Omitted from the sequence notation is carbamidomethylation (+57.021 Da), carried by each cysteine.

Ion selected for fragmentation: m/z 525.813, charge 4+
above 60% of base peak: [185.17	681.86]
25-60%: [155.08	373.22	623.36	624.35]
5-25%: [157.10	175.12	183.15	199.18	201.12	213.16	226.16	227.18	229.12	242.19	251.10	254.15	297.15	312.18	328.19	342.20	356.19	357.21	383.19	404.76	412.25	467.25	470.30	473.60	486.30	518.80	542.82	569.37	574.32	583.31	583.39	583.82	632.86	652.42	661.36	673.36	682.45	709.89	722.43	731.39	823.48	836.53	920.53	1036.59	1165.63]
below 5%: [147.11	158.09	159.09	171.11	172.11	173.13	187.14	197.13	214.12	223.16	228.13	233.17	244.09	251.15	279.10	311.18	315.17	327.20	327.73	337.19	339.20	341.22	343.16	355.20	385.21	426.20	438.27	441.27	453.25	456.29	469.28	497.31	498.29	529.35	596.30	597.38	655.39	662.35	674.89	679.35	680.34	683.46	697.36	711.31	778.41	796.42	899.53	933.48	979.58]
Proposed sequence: LKN(deam)LLVPGVEGGVTVHIPTR
Reliability: 99%
Could also be: none in contention
Modifications: deamidation on N3
Chemical formula: C95H162N26O27
Calculated monoisotopic mass: 2099.2103 Da
Backbone bonds with an ion: 16 of 19
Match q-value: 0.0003
From protein: Aconitate hydratase (acnA, Q1DCK3)
Measured neutral mass: 2099.223 Da
Peak annotations: y1-NH3 = 158.09; y1 = 175.12; internal-GGV = 214.12; b2 = 242.19; internal-EGG = 244.09; internal-VPG = 254.15; y5++ = 312.18; internal-GGVT = 315.17; b3-H2O = 339.20; internal-N(deam)LL = 342.20; internal-GVEG = 343.16; y3-NH3 = 356.19; b3 = 357.21; y3 = 373.22; internal-PGVE = 383.19; y7++ = 412.25; internal-N(deam)LLV = 441.27; y4-NH3 = 469.28; b4 = 470.30; y14+++ = 473.60; y4 = 486.30; y10++ = 518.80; y11-H2O++ = 574.32; b5 = 583.39; y5 = 623.36; y12++ = 632.86; y13++ = 661.36; b6 = 682.45; y14++ = 709.89; y6 = 722.43; y7 = 823.48; b8 = 836.53; y9 = 979.58; y10 = 1036.59; y11 = 1165.63

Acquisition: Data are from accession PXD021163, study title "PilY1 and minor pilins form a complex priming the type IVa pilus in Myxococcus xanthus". The sample was taken from Myxococcus xanthus DK 1622. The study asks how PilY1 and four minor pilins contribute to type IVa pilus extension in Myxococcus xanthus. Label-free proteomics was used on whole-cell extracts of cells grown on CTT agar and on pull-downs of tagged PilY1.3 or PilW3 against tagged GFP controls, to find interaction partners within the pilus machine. Conditions of this sample: strain: DK1622 derivative. Digestion enzyme: trypsin. Source instrument: Q Exactive.